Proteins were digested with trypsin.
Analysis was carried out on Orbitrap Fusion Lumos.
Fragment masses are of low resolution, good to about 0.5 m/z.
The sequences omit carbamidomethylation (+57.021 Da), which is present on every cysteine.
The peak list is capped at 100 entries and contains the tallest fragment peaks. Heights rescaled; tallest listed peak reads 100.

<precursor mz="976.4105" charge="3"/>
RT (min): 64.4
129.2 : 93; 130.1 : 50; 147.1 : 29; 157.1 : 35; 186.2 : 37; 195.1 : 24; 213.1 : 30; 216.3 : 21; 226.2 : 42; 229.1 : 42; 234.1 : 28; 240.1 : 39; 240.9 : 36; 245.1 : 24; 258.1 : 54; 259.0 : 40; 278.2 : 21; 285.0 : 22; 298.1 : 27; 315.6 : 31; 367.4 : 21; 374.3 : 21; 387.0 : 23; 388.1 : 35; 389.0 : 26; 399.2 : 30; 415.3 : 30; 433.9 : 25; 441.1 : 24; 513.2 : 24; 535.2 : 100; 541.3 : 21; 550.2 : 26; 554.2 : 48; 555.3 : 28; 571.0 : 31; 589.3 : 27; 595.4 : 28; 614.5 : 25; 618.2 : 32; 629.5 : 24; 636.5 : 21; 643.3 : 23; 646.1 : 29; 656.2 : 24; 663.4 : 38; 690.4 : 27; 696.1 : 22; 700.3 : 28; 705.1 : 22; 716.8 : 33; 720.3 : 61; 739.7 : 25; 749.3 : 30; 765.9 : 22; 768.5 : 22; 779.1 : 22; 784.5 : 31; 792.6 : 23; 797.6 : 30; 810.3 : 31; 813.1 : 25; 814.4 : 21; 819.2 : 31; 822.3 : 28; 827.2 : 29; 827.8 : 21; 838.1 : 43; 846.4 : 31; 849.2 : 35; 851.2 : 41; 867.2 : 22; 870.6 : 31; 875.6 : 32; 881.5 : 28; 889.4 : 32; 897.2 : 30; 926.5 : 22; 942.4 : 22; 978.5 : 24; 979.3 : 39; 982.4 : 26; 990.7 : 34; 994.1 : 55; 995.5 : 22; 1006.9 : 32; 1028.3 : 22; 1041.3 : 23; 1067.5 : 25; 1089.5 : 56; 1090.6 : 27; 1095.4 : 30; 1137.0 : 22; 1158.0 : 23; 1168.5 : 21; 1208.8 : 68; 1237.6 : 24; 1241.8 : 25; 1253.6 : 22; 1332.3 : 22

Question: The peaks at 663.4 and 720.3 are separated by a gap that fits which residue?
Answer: Observed difference: 56.9. Matching residue: glycine (G). Residue mass: 57.0.

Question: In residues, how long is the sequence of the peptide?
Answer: Number of residues: 25.

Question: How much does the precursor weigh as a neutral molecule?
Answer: Evaluating 3 × (m/z − 1.00728) gives 2926.210 Da.

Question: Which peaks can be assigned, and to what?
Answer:
- y1, 147.1
- y2, 278.2
- y4, 535.2
- y5, 663.4
- y6, 720.3
- y8, 978.5
- b2, 157.1
- b7, 768.5
- b13-H3PO4++, 705.1
- b17-H3PO4++, 926.5
- a2 or y1-H2O, 129.2
- y20++ or y21-H3PO4++, 1208.8

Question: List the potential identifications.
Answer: GVQEPKES(+79.97)QEQGEGEEQEEGQEQMK
Reliability: 0.99

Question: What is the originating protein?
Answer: Ubiquitin carboxyl-terminal hydrolase 1 (UBP1, P25037), residues 769 to 793.

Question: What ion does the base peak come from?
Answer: m/z 535.2 is identified as y4, representing the last 4 residues (EQMK), charge 1+.

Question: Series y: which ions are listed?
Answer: y1, y2, y4, y5, y6 and y8.